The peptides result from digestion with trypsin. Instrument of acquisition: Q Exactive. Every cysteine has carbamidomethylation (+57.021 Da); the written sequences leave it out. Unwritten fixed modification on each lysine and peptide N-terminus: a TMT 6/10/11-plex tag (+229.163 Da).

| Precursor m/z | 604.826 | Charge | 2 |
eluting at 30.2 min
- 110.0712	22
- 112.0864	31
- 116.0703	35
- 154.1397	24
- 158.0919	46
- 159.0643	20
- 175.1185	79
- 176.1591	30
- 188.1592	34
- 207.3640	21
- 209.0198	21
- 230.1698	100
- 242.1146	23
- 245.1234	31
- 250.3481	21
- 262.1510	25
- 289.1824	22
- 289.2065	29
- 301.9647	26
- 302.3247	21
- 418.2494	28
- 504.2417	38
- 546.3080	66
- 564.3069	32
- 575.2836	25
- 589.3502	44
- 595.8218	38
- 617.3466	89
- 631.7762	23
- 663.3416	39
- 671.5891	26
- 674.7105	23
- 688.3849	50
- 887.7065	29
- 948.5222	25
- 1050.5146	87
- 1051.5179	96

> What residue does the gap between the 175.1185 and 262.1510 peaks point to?
A gap of 87.0325 fits serine (S), residue mass 87.0320.

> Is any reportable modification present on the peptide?
None to report.

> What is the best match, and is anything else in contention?
- STQAATASSR: 99%

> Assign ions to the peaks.
immonium R-NH3	112.0864
y1-NH3	158.0919
y1	175.1185
whole tag	230.1698
y2-NH3	245.1234
y2	262.1510
a1	289.2065
b2	418.2494
y5-NH3	504.2417
b3	546.3080
y6-NH3	575.2836
a4	589.3502
precursor-H2O(2+)	595.8218
b4	617.3466
y7	663.3416
b5	688.3849